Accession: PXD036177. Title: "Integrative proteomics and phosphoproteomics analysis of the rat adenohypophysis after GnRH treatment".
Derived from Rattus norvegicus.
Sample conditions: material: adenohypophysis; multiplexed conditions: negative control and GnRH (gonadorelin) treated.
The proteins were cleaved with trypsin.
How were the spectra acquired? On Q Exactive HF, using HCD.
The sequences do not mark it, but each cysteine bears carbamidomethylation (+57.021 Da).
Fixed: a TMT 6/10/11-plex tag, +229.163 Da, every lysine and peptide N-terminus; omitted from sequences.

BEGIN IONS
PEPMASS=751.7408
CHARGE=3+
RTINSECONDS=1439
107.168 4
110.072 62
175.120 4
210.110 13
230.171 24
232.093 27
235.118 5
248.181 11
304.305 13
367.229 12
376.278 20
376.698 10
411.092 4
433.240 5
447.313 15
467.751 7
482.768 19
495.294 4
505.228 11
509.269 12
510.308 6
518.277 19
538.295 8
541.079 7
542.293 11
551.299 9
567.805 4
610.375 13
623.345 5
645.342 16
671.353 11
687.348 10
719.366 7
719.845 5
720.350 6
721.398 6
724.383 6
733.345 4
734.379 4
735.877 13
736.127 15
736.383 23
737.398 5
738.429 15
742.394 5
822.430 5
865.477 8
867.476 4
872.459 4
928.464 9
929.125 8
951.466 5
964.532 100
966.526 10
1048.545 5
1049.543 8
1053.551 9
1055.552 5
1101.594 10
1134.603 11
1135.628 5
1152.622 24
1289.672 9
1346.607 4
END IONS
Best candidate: HGAGAEISTVHPEQYAK, almost certain
Mods: only the fixed ones
Elemental formula: C94[13C]8H159N25[15N]2O30
Precursor mass error: +2.2 ppm
Backbone bonds with an ion: 13 of 16
Source protein: Phosphatidylinositol 5-phosphate 4-kinase type-2 gamma (Pip4k2c, O88370)
Taxon: Rattus norvegicus
Neutral mass: 2252.201 Da
Order not fixed by the main ion series: G2-A3, G4-A5, S8-T9
Explained peaks: 964.532 is y6 | 110.072 is imm H | 1152.622 is b10 | 230.171 is cleaved tag | 376.278 is y1 | 518.277 is b9-H2O++ | 482.768 is y6++ | 645.342 is b11++ | 447.313 is y2 | 738.429 is y4 | 610.375 is y3 | 367.229 is b1 | 1134.603 is b10-H2O | 542.293 is y7-H2O++ | 1101.594 is y7 | 376.698 is b6++ | 551.299 is y7++ | 1053.551 is b9 | 1289.672 is b11 | 865.477 is b7 | 467.751 is b8-H2O++ | 623.345 is b5 | 235.118 is int HP | 433.240 is b7++ | 495.294 is b3 | 867.476 is y5 | 567.805 is b10-H2O++ | 734.379 is b6-H2O